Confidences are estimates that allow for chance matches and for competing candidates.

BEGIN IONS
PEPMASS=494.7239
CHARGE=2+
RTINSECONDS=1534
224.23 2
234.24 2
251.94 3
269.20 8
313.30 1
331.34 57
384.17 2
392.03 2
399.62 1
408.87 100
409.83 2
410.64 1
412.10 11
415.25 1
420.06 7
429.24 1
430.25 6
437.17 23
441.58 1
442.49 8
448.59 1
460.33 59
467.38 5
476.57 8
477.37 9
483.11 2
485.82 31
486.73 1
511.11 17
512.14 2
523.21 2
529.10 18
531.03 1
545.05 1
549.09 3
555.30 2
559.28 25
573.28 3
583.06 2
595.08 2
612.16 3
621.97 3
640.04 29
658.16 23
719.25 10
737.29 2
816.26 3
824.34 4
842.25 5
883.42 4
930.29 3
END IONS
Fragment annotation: 234.24 = y2 +SK, 331.34 = y3 +P, 460.33 = y4 +E, 559.28 = y5 +V, 719.25 = y6 +C[Carbamidomethyl], 816.26 = y7 +P, 408.87 = y7++, 437.17 = y8++ +G, 529.10 = b5, 658.16 = b6 +E, 842.25 = b8 +PS, 251.94 = b3-H2O, 412.10 = b4-H2O, 511.11 = b5-H2O, 640.04 = b6-H2O, 737.29 = b7-H2O, 824.34 = b8-H2O, 485.82 = precursor-H2O++
Matches:
#1 N[Deamidated]GPC[Carbamidomethyl]VEPSK (prob. 0.99)
Modifications: deamidation on N1 and carbamidomethylation on C4 | Molecular formula: C40H65N11O16S | Calculated mass: 987.4331 Da | Mass error: +0.1 ppm | Bond coverage: 8 of 8 | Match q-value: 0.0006

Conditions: The material is from Nephila pilipes. Experimental condition: material: dragline silk. Enzymatic digestion was performed using trypsin. The instrument used was LTQ Orbitrap. Low-resolution MS/MS; allow 0.5 m/z on fragment masses.